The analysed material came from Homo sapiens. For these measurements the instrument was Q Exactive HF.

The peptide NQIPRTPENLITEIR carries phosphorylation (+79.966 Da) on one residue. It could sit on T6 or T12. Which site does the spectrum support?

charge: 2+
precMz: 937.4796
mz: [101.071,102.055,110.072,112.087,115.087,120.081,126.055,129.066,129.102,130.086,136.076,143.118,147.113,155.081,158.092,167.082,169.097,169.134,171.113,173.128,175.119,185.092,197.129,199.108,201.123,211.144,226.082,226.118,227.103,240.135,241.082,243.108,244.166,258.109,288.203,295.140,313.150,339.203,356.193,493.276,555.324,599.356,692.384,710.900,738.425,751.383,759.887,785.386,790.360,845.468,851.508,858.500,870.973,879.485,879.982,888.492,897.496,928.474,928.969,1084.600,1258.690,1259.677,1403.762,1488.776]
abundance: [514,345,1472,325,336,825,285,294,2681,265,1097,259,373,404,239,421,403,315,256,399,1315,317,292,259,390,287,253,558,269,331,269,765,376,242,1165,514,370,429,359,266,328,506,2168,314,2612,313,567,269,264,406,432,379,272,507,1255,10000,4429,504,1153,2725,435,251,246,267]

The site of modification is T6; the peptide is NQIPRT(ph)PENLITEIR. Looking at b6 at 790.360, y7 at 858.500 and y9 at 1084.600, the match is with T6, not with T12.

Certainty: secure
Interpreted peaks:
| m/z | ion |
|---|---|
| 888.492 | precursor-H3PO4 2+ |
| 1084.600 | y9 |
| 692.384 | b6-H3PO4 |
| 175.119 | y1 |
| 288.203 | y2 |
| 928.969 | precursor-NH3 2+ |
| 243.108 | b2 |
| 759.887 | y12 2+ |
| 101.071 | Q immonium |
| 928.474 | precursor-H2O 2+ |
| 1258.690 | b11-H3PO4 |
| 339.203 | int QIP |
| 858.500 | y7 |
| 356.193 | b3 |
| 102.055 | E immonium |
| 112.087 | R-NH3 immonium |
| 710.900 | y12-H3PO4 2+ |
| 211.144 | int IP |
| 227.103 | int PE |
| 1488.776 | b13-H3PO4 |
| 790.360 | b6 |
| 199.108 | int PE-CO |
| 226.082 | b2-NH3 |
| 1259.677 | b11-H3PO4 isotope |
| 158.092 | y1-NH3 |